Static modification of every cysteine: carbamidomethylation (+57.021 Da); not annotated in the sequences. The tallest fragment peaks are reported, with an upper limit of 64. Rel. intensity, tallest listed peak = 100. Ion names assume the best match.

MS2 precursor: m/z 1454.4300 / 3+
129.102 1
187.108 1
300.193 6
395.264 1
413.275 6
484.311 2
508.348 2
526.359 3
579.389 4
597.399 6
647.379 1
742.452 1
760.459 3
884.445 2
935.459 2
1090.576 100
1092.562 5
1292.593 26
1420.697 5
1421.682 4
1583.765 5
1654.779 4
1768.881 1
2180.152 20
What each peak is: 935.459 -> y8; 1292.593 -> y11; 1420.697 -> y12; 1583.765 -> y13; 1654.779 -> y14; 884.445 -> y15^2; 2180.152 -> y19; 1090.576 -> y19^2; 187.108 -> internal-SV; 300.193 -> internal-SVL; 413.275 -> internal-SVLL
Sequence: M(+15.99)ALYLKTKGDFILVGDLMRSVLLLAYKPMEGNFEEIAR [0.30]; MALYLKTKGDFILVGDLM(+15.99)RSVLLLAYKPMEGNFEEIAR [0.30]
These differ only in where the modification sits.
Observed mass: 4360.268 Da

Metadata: Sample species: Homo sapiens. Fragmentation used: HCD.